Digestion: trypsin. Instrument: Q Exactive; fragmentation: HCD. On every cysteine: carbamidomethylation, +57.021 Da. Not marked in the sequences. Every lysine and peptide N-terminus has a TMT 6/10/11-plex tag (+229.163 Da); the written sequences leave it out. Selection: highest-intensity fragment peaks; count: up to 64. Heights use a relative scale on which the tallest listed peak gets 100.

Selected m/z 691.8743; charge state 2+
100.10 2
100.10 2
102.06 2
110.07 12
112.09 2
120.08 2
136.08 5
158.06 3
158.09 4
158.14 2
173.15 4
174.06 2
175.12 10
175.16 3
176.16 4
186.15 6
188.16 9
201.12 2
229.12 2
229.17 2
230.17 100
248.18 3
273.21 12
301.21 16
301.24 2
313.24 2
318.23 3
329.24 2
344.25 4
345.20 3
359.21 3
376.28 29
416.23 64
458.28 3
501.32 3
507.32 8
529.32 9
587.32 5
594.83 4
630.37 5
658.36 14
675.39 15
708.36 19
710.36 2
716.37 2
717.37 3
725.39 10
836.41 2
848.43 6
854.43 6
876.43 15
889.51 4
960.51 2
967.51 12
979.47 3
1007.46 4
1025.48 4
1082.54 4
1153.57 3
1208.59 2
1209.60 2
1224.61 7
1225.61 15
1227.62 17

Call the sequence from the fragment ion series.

With a charge of 2+, the precursor at m/z 691.8743 amounts to 1381.734 Da as a neutral molecule.

y series, read from the C-terminus, beginning at water plus a proton (19.018):
y1 376.28: +357.26 = K(+229.16)
y2 507.32: +131.04 = M
y? 725.39: +218.07 = maybe A + M(+15.99), or M + S; order not shown
y? 854.43: +129.04 = E
y? 967.51: +113.08 = L/I
y? 1082.54: +115.03 = D
Step from the last y ion to MH+: 300.20 = A with the terminal +229.16

Start at 1.007 (a proton) and follow the b series from the N-terminus:
b1 301.21: +300.20 = A with the terminal +229.16
b2 416.23: +115.02 = D
b3 529.32: +113.09 = L/I
b4 658.36: +129.04 = E
b? 876.43: +218.07 = maybe A + M(+15.99), or M + S; order not shown
b? 1007.46: +131.03 = M
From the final b ion to the full peptide (MH+, water subtracted): 357.27 = K(+229.16)

From these steps alone: ADLE<218.07>MK. I and L are not distinguished.

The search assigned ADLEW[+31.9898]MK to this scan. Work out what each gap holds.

The gap of 218.07 is W[+31.9898], calculated 218.069.
Its calculated mass is 1381.732 Da, and the precursor gives 1381.734.

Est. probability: 0.90
Fragment ions: 102.06 is imm(E) | 201.12 is internal DL-CO | 229.12 is internal DL | 230.17 is cleaved tag | 273.21 is a_1 | 301.21 is b_1 | 376.28 is y_1 | 416.23 is b_2 | 501.32 is a_3 | 507.32 is y_2 | 529.32 is b_3 | 630.37 is a_4 | 658.36 is b_4 | 708.36 is y_3-NH3 | 725.39 is y_3 | 836.41 is y_4-H2O | 848.43 is a_5 | 854.43 is y_4 | 876.43 is b_5 | 967.51 is y_5 | 979.47 is a_6 | 1007.46 is b_6 | 1082.54 is y_6